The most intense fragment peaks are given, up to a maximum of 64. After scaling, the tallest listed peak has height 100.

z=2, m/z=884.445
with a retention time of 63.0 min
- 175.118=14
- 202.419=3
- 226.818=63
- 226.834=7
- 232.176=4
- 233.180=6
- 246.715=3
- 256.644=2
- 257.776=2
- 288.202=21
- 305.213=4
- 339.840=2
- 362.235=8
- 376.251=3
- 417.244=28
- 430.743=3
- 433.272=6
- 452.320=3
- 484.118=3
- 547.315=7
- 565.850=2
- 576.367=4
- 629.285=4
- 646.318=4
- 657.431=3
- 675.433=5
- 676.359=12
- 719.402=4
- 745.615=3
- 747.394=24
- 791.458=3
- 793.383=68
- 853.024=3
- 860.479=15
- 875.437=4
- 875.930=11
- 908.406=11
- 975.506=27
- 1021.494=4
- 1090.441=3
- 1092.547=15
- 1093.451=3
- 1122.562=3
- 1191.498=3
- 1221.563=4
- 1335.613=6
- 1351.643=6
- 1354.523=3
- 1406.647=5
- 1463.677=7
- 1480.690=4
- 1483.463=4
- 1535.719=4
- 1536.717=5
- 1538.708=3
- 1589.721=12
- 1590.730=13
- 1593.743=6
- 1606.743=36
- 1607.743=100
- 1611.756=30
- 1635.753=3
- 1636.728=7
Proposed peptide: (+304.21)-GANEAIDFNDELR
ID confidence: 0.99
Mods: a TMTpro tag on the N-terminus; Chemical formula: C69[13C]7H119N19[15N]2O27; Monoisotopic mass: 1766.8760 Da; Cleavages seen: 11 of 12; Order not shown by the fragments: N9-D10
Assignments: y1 = 175.12 | y2 = 288.20 | intact tag = 305.21 | b1 = 362.24 | y3 = 417.24 | b2 = 433.27 | b3 = 547.32 | y5-NH3 = 629.29 | y5 = 646.32 | b4 = 676.36 | a5 = 719.40 | b5 = 747.39 | y6 = 793.38 | b6 = 860.48 | p-H2O++ = 875.44 | p-NH3++ = 875.93 | y7 = 908.41 | b7 = 975.51 | y8 = 1021.49 | b8 = 1122.56 | y10 = 1221.56 | y11 = 1335.61 | b10 = 1351.64 | y12 = 1406.65 | b11 = 1480.69

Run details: Protein digestion was performed with trypsin. The data come from Orbitrap Fusion Lumos.